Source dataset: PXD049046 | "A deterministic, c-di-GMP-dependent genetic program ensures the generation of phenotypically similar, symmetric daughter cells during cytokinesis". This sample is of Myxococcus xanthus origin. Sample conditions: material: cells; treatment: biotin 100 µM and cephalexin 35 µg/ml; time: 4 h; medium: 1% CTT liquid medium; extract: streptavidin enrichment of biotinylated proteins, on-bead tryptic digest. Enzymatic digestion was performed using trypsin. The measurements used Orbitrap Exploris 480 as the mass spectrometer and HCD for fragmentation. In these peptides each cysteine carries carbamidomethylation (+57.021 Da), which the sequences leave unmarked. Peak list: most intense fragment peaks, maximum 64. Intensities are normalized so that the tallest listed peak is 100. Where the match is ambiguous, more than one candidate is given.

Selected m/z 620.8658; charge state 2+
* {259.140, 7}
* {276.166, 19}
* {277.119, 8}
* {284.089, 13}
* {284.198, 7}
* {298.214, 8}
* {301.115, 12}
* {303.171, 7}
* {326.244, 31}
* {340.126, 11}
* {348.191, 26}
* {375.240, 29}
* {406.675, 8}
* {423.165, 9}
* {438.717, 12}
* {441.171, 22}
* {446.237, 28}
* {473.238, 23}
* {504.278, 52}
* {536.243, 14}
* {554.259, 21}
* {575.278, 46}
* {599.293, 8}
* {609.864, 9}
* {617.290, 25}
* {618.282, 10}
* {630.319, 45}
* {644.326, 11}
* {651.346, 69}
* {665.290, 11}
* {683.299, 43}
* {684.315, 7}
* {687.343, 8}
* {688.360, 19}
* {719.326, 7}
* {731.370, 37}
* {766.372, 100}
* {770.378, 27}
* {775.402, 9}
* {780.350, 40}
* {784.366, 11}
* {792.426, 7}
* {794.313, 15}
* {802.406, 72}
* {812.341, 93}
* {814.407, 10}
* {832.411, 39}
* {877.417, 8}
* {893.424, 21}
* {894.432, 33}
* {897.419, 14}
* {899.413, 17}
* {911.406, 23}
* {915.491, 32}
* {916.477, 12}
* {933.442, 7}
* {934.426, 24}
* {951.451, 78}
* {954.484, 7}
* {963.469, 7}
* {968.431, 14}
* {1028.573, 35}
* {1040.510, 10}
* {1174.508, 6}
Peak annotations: 630.319 y6, 731.370 y7 +T, 802.406 y8 +A, 915.491 y9 +L, 1028.573 y10 +L, 326.244 b3 +LVL
Ranking:
1. LVLLATPAEASR - good, 90%
Elemental formula: C55H97N15O17 | Error: -1.3 ppm | Bonds covered: 5 of 11 | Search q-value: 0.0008 | Order not shown by the fragments: L1-V2, P7-R12
Probable co-eluting peptide: SDHTLEEVGQDFEVTR (3+), giving 276.166 y2, 340.126 b3, 441.171 b4, 504.278 y4, 554.259 b5, 651.346 y5, 683.299 b6, 766.372 y6, 812.341 b7, 894.432 y7, 911.406 b8, 951.451 y8, 968.431 b9